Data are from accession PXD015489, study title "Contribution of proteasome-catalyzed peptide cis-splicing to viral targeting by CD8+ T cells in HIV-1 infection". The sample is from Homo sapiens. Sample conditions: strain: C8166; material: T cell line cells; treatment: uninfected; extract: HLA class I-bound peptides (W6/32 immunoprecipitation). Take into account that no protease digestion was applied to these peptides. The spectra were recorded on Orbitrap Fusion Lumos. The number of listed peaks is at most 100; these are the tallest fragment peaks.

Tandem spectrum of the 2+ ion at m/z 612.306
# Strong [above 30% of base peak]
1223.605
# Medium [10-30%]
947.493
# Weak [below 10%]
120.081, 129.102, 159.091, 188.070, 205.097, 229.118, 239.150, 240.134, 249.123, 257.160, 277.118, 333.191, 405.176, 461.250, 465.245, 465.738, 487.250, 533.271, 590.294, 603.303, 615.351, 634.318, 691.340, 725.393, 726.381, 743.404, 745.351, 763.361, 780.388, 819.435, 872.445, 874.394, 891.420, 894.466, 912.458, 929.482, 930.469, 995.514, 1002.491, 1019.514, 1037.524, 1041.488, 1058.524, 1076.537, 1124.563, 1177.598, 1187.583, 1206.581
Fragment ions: 205.097 [y1 +W], 333.191 [y2 +K], 461.250 [y3 +Q], 590.294 [y4 +E], 691.340 [y5 +T], 819.435 [y6 +K], 947.493 [y7 +Q], 1076.537 [y8 +E], 277.118 [b2 +FE], 405.176 [b3 +Q], 533.271 [b4 +K], 634.318 [b5 +T], 763.361 [b6 +E], 891.420 [b7 +Q], 1019.514 [b8 +K], 929.482 [y7-H2O], 930.469 [y7-NH3], 465.245 [y7-H2O++], 465.738 [y7-NH3++], 1058.524 [y8-H2O], 745.351 [b6-H2O], 874.394 [b7-NH3], 1002.491 [b8-NH3], 249.123 [a2], 603.303 [prec-H2O++], 1223.605 [prec], 257.160 [QK internal], 487.250 [EQKT internal], 120.081 [imm F], 159.091 [imm W]
Peptide candidates:
1) FEQKTEQKW [very high]
Modifications: none
Monoisotopic mass: 1222.5982 Da
Explained intensity: 77%
Bonds covered: 8 of 8
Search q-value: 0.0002
Protein's organism: Homo sapiens
Neutral mass: 1222.597 Da